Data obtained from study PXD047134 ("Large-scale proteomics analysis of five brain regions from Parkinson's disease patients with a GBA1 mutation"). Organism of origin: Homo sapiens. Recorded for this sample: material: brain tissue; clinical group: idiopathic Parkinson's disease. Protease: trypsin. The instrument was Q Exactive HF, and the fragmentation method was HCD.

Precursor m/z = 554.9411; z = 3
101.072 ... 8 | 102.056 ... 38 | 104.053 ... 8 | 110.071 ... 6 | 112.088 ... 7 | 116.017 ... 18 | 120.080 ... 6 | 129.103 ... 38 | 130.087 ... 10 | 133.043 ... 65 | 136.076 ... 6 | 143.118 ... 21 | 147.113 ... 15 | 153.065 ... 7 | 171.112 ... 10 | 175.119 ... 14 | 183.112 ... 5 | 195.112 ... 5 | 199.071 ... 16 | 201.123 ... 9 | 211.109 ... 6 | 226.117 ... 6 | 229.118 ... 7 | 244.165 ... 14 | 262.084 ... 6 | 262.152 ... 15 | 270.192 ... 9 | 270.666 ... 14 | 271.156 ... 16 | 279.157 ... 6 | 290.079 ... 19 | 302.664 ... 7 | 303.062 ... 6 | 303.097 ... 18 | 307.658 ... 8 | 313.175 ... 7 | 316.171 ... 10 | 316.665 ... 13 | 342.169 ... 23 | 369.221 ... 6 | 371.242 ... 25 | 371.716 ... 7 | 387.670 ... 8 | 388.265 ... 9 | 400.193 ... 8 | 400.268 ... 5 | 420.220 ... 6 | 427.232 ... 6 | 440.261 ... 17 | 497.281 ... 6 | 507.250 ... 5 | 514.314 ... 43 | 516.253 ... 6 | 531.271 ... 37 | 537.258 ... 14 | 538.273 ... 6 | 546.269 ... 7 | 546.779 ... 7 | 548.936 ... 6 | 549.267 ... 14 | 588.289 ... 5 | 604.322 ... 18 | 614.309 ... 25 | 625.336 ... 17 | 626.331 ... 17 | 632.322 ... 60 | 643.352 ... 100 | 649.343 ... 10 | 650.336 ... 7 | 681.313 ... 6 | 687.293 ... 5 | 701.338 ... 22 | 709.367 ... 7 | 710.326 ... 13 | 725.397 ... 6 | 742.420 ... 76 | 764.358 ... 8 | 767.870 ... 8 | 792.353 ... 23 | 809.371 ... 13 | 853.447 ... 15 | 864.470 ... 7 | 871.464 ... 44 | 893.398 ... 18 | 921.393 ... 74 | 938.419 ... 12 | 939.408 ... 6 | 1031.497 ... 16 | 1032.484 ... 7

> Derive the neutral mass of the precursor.
Result 1661.801 Da; calc: (m/z − 1.00728) × 3.

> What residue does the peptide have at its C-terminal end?
That is lysine (K).

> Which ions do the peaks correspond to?
643.352 is y(5) | 742.420 is y(6) | 921.393 is b(7) | 133.043 is immonium C(cam) | 632.322 is b(5) | 871.464 is y(7) | 514.314 is y(4) | 129.103 is y(1)-H2O | 102.056 is immonium E | 531.271 is b(4) | 614.309 is b(5)-H2O | 371.242 is b(3) | 792.353 is b(6) | 290.079 is int(C[Carbamidomethyl]E) | 893.398 is a(7) | 604.322 is a(5) | 626.331 is y(5)-NH3 | 625.336 is y(5)-H2O | 1031.497 is y(8) | 853.447 is y(7)-H2O | 147.113 is y(1) | 549.267 is p-NH3+++ | 244.165 is y(2) | 710.326 is b(11)++ | 316.665 is b(5)++ | 130.087 is y(1)-NH3 | 201.123 is int(EV-CO) | 270.192 is b(2) | 387.670 is b(6)-H2O++ | 400.193 is int(ENR) | 307.658 is b(5)-H2O++ | 764.358 is a(6) | 112.088 is immonium R-NH3 | 313.175 is y(5)-H2O++ | 229.118 is int(EV) | 371.716 is y(6)++ | 725.397 is y(6)-NH3 | 497.281 is y(4)-NH3 | 516.253 is y(8)++ | 548.936 is p-H2O+++ | 427.232 is y(7)-H2O++ | 262.084 is int(TC[Carbamidomethyl]) | 211.109 is int(EV-H2O) | 400.268 is y(3) | 507.250 is y(8)-H2O++

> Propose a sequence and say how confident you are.
RITC[Carbamidomethyl]TC[Carbamidomethyl]EVENRPK
Match confidence: 99%